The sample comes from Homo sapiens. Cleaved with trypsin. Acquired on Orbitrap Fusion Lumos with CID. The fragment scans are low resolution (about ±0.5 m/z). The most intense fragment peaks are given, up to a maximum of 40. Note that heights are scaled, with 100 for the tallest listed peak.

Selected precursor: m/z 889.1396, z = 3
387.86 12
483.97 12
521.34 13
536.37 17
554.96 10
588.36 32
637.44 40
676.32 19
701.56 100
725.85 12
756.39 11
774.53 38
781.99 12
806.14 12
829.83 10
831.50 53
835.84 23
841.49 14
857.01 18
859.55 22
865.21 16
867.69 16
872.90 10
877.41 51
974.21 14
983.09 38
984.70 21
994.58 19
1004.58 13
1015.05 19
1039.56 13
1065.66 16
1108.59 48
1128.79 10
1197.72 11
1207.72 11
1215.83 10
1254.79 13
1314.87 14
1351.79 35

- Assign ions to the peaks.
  {"y(2)+": 536.37, "y(3)+": 637.44, "y(4)+": 774.53, "y(4)++": 387.86, "y(6)+": 994.58, "y(7)+": 1108.59, "y(7)++": 554.96, "y(8)+": 1207.72, "y(10)+": 1351.79, "y(14)++": 841.49, "y(17)++": 983.09, "y(18)++": 1039.56, "b(4)+": 588.36, "b(5)+": 701.56, "b(8)+": 984.70, "b(10)+": 1128.79, "b(11)+": 1215.83, "b(12)+": 1314.87, "b(17)++": 865.21, "b(19)++": 1015.05, "b(20)++": 1065.66, "y(4)-H2O+": 756.39, "y(17)-H2O++": 974.21, "b(7)-H2O+": 867.69, "b(11)-H2O+": 1197.72}

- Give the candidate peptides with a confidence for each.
  [TMT6plex]-TGSILPSVGSSVGSVNGYHTC[Carbamidomethyl]K[TMT6plex] (prob. 99%)

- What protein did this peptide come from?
  Microtubule-actin cross-linking factor 1, isoforms 1/2/3/4/5 (MACF1, Q9UPN3), residues 4409 to 4430.